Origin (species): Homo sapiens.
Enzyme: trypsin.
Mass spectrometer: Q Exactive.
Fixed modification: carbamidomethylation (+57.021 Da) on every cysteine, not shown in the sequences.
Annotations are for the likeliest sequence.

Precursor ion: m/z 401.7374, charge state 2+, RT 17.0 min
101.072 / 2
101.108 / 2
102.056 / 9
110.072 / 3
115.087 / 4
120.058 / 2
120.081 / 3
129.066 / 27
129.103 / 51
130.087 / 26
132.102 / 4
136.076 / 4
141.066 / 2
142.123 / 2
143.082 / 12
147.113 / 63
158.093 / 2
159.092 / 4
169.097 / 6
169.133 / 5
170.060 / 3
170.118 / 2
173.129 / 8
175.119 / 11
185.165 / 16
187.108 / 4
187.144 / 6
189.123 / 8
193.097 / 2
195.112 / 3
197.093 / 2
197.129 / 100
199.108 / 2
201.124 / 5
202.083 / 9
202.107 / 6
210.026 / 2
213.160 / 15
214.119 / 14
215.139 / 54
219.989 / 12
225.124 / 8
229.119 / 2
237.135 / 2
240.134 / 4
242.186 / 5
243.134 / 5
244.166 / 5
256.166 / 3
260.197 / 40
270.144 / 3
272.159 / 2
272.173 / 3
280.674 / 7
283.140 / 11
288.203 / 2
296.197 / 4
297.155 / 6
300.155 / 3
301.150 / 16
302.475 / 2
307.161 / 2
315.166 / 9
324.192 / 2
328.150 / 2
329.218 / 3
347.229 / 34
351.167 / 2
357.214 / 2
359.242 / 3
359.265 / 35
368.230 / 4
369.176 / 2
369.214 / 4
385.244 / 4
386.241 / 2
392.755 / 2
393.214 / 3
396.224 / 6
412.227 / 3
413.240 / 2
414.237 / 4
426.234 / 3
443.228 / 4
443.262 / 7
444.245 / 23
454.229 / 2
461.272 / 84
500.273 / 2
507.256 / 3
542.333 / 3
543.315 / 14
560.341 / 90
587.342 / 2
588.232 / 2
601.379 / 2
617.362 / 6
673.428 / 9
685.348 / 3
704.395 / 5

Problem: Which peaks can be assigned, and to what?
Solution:
* 147.113 = y1
* 260.197 = y2
* 347.229 = y3
* 461.272 = y4
* 560.341 = y5
* 280.674 = y5 2+
* 673.428 = y6
* 243.134 = b2
* 129.103 = y1-H2O
* 130.087 = y1-NH3
* 242.186 = y2-H2O
* 329.218 = y3-H2O
* 443.262 = y4-H2O
* 444.245 = y4-NH3
* 542.333 = y5-H2O
* 543.315 = y5-NH3
* 272.159 = y5-NH3 2+
* 225.124 = b2-H2O
* 324.192 = b3-H2O
* 102.056 = a1
* 215.139 = a2
* 173.129 = int(SL-CO)
* 185.165 = int(IV-CO)
* 201.124 = int(SL)
* 202.083 = int(NS)
* 213.160 = int(IV)
* 214.119 = int(VN)
* 283.140 = int(VNS-H2O)
* 297.155 = int(NSL-H2O)
* 301.150 = int(VNS)
* 315.166 = int(NSL)
* 414.237 = int(IVNS)
* 101.108 = imm K

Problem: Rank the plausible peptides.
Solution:
1) EIVNSLK 99%

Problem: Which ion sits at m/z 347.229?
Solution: Ion y3 is the peak at m/z 347.229: the last 3 residues (SLK), charge 1+.

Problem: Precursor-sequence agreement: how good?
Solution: The calculated m/z is 401.7371, so the error is +0.8 ppm.

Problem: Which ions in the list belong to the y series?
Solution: y1, y2, y3, y4, y5 and y6.

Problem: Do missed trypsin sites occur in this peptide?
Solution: Count: 0.